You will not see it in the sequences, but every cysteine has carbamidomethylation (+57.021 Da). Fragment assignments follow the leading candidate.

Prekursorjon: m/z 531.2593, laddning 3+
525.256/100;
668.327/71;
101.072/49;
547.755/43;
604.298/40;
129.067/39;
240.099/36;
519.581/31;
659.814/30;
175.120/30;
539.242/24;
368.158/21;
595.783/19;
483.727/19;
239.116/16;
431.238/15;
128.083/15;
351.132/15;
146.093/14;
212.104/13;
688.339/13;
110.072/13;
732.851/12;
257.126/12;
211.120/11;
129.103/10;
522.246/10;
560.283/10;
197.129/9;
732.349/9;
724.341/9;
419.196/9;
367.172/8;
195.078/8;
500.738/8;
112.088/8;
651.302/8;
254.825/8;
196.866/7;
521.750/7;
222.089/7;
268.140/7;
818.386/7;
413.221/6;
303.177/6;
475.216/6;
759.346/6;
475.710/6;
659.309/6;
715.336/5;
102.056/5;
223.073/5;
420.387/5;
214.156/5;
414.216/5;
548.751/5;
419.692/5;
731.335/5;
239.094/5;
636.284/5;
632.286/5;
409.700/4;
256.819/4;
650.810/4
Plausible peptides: none found
Measured neutral mass: 1590.756 Da

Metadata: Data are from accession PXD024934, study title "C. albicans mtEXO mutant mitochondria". Sample source (organism): Candida albicans. The peptides come from proteins digested with trypsin. Run on LTQ Orbitrap Elite, fragmented with HCD.